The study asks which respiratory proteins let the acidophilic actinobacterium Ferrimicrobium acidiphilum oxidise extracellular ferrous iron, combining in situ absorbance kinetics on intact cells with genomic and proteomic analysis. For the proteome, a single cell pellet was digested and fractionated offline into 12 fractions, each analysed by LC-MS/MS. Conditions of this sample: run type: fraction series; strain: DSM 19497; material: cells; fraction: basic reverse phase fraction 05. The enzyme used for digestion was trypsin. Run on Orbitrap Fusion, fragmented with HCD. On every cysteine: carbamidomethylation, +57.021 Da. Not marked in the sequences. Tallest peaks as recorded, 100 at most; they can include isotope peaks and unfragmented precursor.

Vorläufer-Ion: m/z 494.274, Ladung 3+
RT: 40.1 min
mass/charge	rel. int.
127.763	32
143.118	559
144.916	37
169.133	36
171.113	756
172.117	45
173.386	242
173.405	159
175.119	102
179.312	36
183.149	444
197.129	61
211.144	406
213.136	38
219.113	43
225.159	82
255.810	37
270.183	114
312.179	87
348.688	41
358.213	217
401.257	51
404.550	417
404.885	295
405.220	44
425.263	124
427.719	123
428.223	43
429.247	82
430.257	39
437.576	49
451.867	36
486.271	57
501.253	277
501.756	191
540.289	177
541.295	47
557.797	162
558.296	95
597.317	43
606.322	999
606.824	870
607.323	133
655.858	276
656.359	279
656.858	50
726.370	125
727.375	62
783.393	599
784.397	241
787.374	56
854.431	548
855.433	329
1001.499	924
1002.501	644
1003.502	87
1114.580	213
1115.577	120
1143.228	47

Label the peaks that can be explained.
m/z 175.119: y(1)
m/z 312.179: y(2)
m/z 425.263: y(3)
m/z 213.136: y(3)(2+)
m/z 540.289: y(4)
m/z 726.370: y(5)
m/z 783.393: y(6)
m/z 854.431: y(7)
m/z 427.719: y(7)(2+)
m/z 1001.499: y(8)
m/z 501.253: y(8)(2+)
m/z 1114.580: y(9)
m/z 557.797: y(9)(2+)
m/z 606.322: y(10)(2+)
m/z 404.550: y(10)(3+)
m/z 655.858: y(11)(2+)
m/z 437.576: y(11)(3+)
m/z 171.113: b(2)
m/z 270.183: b(3)
m/z 597.317: y(10)-H2O(2+)
m/z 143.118: a(2)
m/z 169.133: internal VP-CO
m/z 183.149: internal PL-CO
m/z 197.129: internal VP
m/z 211.144: internal PL
m/z 219.113: internal FA
m/z 358.213: internal PLF
m/z 486.271: internal PLFAG
m/z 172.117: b(2) M+1
m/z 404.885: y(10)(3+) M+1
m/z 405.220: y(10)(3+) M+2
m/z 428.223: y(7)(2+) M+1
m/z 501.756: y(8)(2+) M+1
m/z 541.295: y(4) M+1
m/z 558.296: y(9)(2+) M+1
m/z 606.824: y(10)(2+) M+1
m/z 607.323: y(10)(2+) M+2
m/z 656.359: y(11)(2+) M+1
m/z 656.858: y(11)(2+) M+2
m/z 727.375: y(5) M+1
m/z 784.397: y(6) M+1
m/z 855.433: y(7) M+1
m/z 1002.501: y(8) M+1
m/z 1003.502: y(8) M+2
m/z 1115.577: y(9) M+1

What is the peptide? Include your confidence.
AVVPLFAGWDLHR
Reliability: almost certain, 99%